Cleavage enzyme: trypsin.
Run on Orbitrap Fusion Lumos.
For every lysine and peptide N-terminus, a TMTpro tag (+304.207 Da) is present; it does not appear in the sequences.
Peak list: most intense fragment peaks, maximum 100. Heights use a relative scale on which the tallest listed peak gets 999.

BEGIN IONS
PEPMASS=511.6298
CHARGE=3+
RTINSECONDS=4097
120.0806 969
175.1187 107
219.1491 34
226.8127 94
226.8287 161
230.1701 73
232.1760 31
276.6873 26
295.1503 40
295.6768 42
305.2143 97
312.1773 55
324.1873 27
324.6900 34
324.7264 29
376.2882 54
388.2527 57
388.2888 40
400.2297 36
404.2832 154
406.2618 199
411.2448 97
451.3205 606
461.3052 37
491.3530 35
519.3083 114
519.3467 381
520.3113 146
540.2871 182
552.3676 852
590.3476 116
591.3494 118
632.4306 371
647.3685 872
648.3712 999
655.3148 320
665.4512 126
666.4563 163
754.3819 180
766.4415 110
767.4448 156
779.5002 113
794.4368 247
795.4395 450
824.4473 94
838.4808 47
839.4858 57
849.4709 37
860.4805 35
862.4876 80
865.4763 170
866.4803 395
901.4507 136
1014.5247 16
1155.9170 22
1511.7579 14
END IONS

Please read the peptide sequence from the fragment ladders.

Precursor: m/z 511.6298; charge: 3+; neutral mass: 1531.868 Da.

With water plus a proton (19.018) as the starting point, the y ladder from the C-terminus reads:
y1 175.1187: +156.1009 = R
y2 312.1773: +137.0586 = H
y3 411.2448: +99.0675 = V
y4 540.2871: +129.0423 = E
y5 655.3148: +115.0277 = D
y6 754.3819: +99.0671 = V
y7 901.4507: +147.0688 = F
y8 1014.5247: +113.0740 = L/I
Going from the last y ion to the whole peptide (MH+): 518.35 = a mass that would fit L/I + T, after taking off the terminal +304.21

b ions, from the N-terminus, starting at a proton (1.007):
b1 406.2618: +405.2545 = T with the terminal +304.21
b2 519.3467: +113.0849 = L/I
b3 632.4306: +113.0839 = L/I
b4 779.5002: +147.0696 = F

TILFVDEVHR is the matched peptide, and its calculated mass is 1531.868 Da. These steps cannot tell L from I.

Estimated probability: 99%
Annotated peaks: 120.0806 imm(F); 175.1187 y1; 295.1503 y2-NH3; 305.2143 whole tag; 312.1773 y2; 406.2618 b1; 411.2448 y3; 491.3530 a2; 519.3467 b2; 540.2871 y4; 632.4306 b3; 655.3148 y5; 754.3819 y6; 779.5002 b4; 901.4507 y7; 1014.5247 y8
Looks chimeric with: VDAGFAITK [z=3] - 451.3205 y1; 519.3083 b2; 552.3676 y2; 590.3476 b3; 647.3685 b4; 665.4512 y3; 794.4368 b5; 865.4763 b6